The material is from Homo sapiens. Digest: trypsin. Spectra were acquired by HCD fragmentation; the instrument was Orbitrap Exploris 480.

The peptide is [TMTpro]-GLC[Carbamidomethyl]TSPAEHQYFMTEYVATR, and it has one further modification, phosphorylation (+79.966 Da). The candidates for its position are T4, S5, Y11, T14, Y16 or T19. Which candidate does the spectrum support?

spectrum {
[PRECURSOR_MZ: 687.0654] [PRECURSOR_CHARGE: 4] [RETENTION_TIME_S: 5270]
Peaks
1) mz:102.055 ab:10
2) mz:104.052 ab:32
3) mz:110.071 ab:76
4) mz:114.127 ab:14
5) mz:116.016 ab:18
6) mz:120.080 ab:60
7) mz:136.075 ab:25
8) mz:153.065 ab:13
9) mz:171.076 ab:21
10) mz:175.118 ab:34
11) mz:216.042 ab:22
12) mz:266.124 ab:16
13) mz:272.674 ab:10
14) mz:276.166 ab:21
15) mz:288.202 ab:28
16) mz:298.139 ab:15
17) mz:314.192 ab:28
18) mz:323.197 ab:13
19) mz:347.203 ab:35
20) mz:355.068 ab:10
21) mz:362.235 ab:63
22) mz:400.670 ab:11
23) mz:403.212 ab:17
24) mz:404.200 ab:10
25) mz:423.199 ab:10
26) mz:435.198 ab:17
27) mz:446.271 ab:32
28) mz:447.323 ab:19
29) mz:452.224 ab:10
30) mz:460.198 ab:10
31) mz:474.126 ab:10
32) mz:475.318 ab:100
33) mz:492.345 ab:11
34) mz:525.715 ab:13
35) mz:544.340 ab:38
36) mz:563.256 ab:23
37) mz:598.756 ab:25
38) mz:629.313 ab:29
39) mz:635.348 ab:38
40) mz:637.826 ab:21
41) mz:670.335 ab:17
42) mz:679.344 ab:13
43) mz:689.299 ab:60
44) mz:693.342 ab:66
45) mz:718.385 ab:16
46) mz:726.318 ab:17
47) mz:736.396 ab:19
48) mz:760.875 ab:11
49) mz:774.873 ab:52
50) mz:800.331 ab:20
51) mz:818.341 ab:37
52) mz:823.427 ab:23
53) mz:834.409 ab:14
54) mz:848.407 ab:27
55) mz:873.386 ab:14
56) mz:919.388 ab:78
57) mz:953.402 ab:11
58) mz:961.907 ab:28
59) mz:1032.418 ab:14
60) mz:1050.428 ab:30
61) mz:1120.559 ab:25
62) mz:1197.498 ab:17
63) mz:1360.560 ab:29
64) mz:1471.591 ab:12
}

Looking at y5 at 689.299 and y6 at 818.341, the match is with Y16, not with T14. Judged by y2 at 276.166, y3 at 347.203 and y4 at 446.271, the fit is to Y16 and not to T19. The ion evidence from y5 at 689.299, b11++ at 774.873 and y7 at 919.388 matches a modified Y16 and not a modification on Y11. The position is Y16, as in [TMTpro]-GLC[Carbamidomethyl]TSPAEHQYFMTEY[Phospho]VATR.

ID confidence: 0.99
What each peak is: 102.06: immonium E, 104.05: immonium M, 110.07: immonium H, 120.08: immonium F, 136.08: immonium Y, 175.12: y1, 216.04: immonium Y(ph), 266.12: internal HQ, 276.17: y2, 298.14: internal PAE, 347.20: y3, 362.24: b1, 400.67: y6-H2O++, 435.20: internal PAEH, 446.27: y4, 447.32: a2, 460.20: y7++, 474.13: internal TEY[Phospho], 475.32: b2, 525.72: y8++, 563.26: internal PAEHQ, 629.31: b9++, 635.35: b3, 689.30: y5, 693.34: b10++, 718.39: b4-H2O, 726.32: internal PAEHQY, 736.40: b4, 774.87: b11++, 800.33: y6-H2O, 818.34: y6, 823.43: b5, 848.41: b12++, 919.39: y7, 953.40: y15-NH3++, 961.91: y15++, 1032.42: y8-H2O, 1050.43: y8, 1120.56: b8, 1197.50: y9, 1360.56: y10, 1471.59: y11-NH3